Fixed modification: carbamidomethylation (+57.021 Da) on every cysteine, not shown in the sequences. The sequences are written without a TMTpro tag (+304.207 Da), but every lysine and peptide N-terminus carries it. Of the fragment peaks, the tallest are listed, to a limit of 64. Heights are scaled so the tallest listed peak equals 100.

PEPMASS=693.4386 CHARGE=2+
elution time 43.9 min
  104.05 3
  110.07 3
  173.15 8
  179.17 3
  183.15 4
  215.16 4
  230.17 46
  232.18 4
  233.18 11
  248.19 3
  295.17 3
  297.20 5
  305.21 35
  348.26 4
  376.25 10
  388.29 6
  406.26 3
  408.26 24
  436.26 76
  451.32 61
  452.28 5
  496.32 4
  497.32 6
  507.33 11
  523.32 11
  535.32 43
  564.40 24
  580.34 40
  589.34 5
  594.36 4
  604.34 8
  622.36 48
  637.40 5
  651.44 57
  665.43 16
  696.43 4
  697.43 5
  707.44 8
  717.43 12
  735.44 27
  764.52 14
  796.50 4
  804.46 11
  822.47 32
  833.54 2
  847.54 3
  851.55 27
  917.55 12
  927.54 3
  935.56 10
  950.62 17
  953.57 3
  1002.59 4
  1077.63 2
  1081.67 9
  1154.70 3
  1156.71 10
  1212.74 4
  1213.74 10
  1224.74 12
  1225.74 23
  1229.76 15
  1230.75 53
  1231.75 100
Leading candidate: MVSISLK
Match confidence: secure, 99%
Modifications: only the fixed ones
Molecular formula: C50[13C]14H114N10[15N]4O16S
Explained intensity: 54%
Cleavages seen: 6 of 6
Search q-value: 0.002
Source protein: Actin-related protein 2/3 complex subunit 2 (ARPC2, O15144)
Species: Homo sapiens
Precursor neutral mass: 1384.863 Da
Peptide ends: one end was not made by the enzyme
Order not fixed by the main ion series: none
Assignments:
b1 436.26
y1 451.32
y3 651.44
b3 622.36
b2 535.32
tag ion 305.21
b5 822.47
b4 735.44
y5 851.55
y2 564.40
a1 408.26
y6 950.62
y4 764.52
b4-18 717.43
b6-18 917.55
b5-18 804.46
a2 507.33
b6 935.56
a4 707.44
b3-18 604.34
a3 594.36
Imm-M 104.05
y5-18 833.54

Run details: Derived from Homo sapiens. Sample details: material: cells; health: childhood B cell precursor acute lymphoblastic leukemia; extract: soluble protein after heat treatment; fraction: 56. Digested with trypsin. Instrument and fragmentation method: Q Exactive HF, HCD.